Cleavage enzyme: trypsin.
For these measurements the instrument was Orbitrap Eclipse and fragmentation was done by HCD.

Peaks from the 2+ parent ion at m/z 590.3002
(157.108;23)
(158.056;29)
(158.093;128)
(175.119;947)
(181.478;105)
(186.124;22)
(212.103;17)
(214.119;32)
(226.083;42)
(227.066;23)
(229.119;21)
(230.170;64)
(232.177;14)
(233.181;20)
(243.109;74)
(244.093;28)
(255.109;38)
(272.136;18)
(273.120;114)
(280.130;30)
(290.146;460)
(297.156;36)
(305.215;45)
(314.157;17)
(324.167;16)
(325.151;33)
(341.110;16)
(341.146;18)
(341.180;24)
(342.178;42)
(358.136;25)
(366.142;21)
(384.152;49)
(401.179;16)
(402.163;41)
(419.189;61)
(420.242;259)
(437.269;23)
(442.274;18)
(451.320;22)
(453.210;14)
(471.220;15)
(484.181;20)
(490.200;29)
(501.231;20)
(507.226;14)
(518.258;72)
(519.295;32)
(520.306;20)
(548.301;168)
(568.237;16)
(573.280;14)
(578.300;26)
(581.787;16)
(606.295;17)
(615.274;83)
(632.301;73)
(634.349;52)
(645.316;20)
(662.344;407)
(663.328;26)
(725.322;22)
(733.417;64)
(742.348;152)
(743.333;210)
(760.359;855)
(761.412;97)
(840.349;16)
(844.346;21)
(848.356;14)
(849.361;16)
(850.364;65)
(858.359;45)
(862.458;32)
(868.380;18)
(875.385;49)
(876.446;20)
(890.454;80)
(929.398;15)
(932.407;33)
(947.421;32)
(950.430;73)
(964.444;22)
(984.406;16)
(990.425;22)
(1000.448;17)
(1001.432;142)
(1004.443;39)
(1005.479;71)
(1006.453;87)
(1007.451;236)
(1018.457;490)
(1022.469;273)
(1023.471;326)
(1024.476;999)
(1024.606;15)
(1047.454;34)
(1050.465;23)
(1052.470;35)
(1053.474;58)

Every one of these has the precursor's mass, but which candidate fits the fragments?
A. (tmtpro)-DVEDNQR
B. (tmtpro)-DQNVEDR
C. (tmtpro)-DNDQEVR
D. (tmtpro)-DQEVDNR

Answer: B

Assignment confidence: firm
Fragment annotation: 175.119 [y1], 760.359 [y6], 290.146 [y2], 662.344 [b3], 420.242 [b1], 743.333 [y6-NH3], 548.301 [b2], 742.348 [y6-H2O], 158.093 [y1-NH3], 273.120 [y2-NH3], 761.412 [b4], 615.274 [y5-NH3], 890.454 [b5], 243.109 [internal QN], 632.301 [y5], 518.258 [y4], 1005.479 [b6], 733.417 [a4], 419.189 [y3], 634.349 [a3], 305.215 [whole tag], 342.178 [internal QNV], 402.163 [y3-NH3], 214.119 [internal NV], 862.458 [a5], 157.108 [y1-H2O], 186.124 [internal NV-CO], 229.119 [internal VE], 520.306 [a2], 501.231 [y4-NH3], 645.316 [b3-NH3], 272.136 [y2-H2O], 401.179 [y3-H2O], 581.787 [prec-NH3(2+)], 471.220 [internal QNVE]